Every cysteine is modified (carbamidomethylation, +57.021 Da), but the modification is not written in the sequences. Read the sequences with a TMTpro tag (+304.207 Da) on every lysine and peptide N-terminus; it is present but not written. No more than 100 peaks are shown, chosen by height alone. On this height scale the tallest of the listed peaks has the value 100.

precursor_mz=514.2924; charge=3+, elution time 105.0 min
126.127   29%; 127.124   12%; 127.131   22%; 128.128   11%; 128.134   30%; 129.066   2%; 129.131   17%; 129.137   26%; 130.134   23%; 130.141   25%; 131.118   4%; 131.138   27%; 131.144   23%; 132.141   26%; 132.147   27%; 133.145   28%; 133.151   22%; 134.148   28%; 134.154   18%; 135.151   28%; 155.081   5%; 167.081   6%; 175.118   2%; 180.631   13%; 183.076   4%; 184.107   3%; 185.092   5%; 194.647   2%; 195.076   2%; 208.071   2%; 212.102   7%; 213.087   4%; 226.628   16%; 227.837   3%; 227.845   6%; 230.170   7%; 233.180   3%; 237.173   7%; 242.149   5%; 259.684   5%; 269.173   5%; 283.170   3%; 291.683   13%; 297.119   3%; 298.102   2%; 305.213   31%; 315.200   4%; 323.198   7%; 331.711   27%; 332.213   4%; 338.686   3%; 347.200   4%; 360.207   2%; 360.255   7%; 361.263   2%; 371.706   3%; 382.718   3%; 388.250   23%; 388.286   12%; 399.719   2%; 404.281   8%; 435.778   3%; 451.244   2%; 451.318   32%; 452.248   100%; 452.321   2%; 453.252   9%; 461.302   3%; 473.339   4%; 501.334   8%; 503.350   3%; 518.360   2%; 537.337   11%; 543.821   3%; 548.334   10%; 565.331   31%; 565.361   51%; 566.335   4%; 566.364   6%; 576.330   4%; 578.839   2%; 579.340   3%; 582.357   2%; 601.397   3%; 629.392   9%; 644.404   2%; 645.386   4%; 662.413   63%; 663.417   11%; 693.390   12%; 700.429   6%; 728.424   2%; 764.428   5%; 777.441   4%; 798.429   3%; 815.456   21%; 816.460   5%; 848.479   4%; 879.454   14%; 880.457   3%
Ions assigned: reporter ion (126.127); reporter ion (127.124); reporter ion (127.131); reporter ion (128.128); reporter ion (128.134); reporter ion (129.131); reporter ion (129.137); reporter ion (130.134); reporter ion (130.141); reporter ion (131.138); reporter ion (131.144); reporter ion (132.141); reporter ion (132.147); reporter ion (133.145); reporter ion (133.151); reporter ion (134.148); reporter ion (134.154); reporter ion (135.151); int(PN-CO) (184.107); int(DP-CO) (185.092); int(PN) (212.102); int(DP) (213.087); int(LQ) (242.149); tag ion (305.213); y(3)-NH3^2 (323.198); y(3)^2 (331.711); y(3)^2 isotope (332.213); y(1) (451.318); b(1) (452.248); y(1) isotope (452.321); b(1) isotope (453.252); b(2)-CH4SO (501.334); a(2) (537.337); y(2)-NH3 (548.334); b(2) (565.331); y(2) (565.361); b(2) isotope (566.335); y(2) isotope (566.364); b(3)-CH4SO (629.392); y(3)-H2O (644.404); y(3)-NH3 (645.386); y(3) (662.413); y(3) isotope (663.417); b(3) (693.390); b(4)-CH4SO (700.429); b(4) (764.428); y(4) (777.441); b(5)-CH4SO (815.456); b(5)-CH4SO isotope (816.460); y(5) (848.479); b(5) (879.454); b(5) isotope (880.457)
Putative peptide: M(+15.99)LQADPNK [99%]
Modified residues: oxidation on M1
Formula: C54[13C]14H115N13[15N]4O20S
Share of listed intensity explained: 81%
Backbone bonds with an ion: 7 of 7
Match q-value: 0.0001
Taxon: Homo sapiens
Residues the ladder does not order: none

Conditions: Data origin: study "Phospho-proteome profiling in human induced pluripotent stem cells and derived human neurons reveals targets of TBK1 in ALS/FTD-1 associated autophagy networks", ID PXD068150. The sample was taken from Homo sapiens. The study identifies TBK1 phosphorylation targets linked to ALS/FTD by comparing isogenic induced pluripotent stem cell lines with different TBK1 genotypes, both as proliferating stem cells and as induced excitatory neurons. Samples were multiplexed with TMTpro 18-plex labels and analysed by phosphoproteomics normalised to protein abundance. Enzyme: trypsin. For these spectra the fragmentation method was HCD.